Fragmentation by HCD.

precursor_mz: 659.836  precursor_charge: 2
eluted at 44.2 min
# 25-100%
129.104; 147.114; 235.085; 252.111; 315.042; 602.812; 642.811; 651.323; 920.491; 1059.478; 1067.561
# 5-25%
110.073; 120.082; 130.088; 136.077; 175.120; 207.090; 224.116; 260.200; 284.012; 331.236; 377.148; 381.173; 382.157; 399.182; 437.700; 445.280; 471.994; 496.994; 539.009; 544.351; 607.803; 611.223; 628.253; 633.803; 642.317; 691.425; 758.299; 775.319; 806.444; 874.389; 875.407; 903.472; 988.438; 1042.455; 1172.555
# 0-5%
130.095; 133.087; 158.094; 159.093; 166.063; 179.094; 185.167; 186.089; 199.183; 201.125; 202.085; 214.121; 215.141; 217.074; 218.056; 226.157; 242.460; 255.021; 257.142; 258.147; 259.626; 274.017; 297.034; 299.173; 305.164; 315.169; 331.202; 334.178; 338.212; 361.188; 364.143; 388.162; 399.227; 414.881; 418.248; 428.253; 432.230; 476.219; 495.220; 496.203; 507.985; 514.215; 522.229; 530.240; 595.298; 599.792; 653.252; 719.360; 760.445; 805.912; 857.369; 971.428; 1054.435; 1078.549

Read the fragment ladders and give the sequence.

Taking the precursor at m/z 659.836 with its charge of 2+, we get a neutral mass of 1317.657 Da.

y-ion series, C-terminus onward, starting at 19.018 (water plus a proton):
y1 147.114: +128.096 = K
y2 260.200: +113.086 = L/I
y3 331.236: +71.036 = A
y4 445.280: +114.044 = N
y5 544.351: +99.071 = V
y6 691.425: +147.074 = F
y7 806.444: +115.019 = D
y8 920.491: +114.047 = N
y9 1067.561: +147.070 = F
From the final y ion to the whole peptide (MH+): 251.10 = maybe H + N; order not shown

b ions in order from the N-terminus, measured from a proton (1.007):
b2 252.111: +251.104 = maybe H + N; order not shown
b3 399.182: +147.071 = F
b5 628.253: +229.071 = maybe D + N; order not shown
b6 775.319: +147.066 = F
b7 874.389: +99.070 = V
b8 988.438: +114.049 = N
b9 1059.478: +71.040 = A
b10 1172.555: +113.077 = L/I
MH+ less water exceeds the last b ion by 128.10, corresponding to K

From these steps alone: [251.104]FNDFVNALK. Read L as L or I.

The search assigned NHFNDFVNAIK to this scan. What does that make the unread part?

251.104: NH, 251.102 by calculation
Total: 1317.647 Da calculated, 1317.657 Da from the precursor.

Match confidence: high
Fragment matches:
mz,ion
252.111,b2
235.085,b2-NH3
1067.561,y9
651.323,p-NH3²⁺
920.491,y8
147.114,y1
602.812,y10²⁺
129.104,y1-H2O
1059.478,b9
775.319,b6
874.389,b7
399.182,b3
110.073,imm. H
120.082,imm. F
691.425,y6
130.088,y1-NH3
260.200,y2
988.438,b8
331.236,y3
445.280,y4
628.253,b5
806.444,y7
1042.455,b9-NH3
437.700,b7²⁺
224.116,a2
382.157,b3-NH3
377.148,internal-FND
544.351,y5
611.223,b5-NH3
903.472,y8-NH3
758.299,b6-NH3
381.173,b3-H2O
1172.555,b10
186.089,internal-NA
530.240,b9²⁺
214.121,internal-VN
299.173,internal-NAI
857.369,b7-NH3
495.220,b4-H2O
158.094,internal-NA-CO
476.219,internal-NDFV
428.253,y4-NH3
432.230,internal-FVNA
388.162,b6²⁺
496.203,b4-NH3
361.188,internal-FVN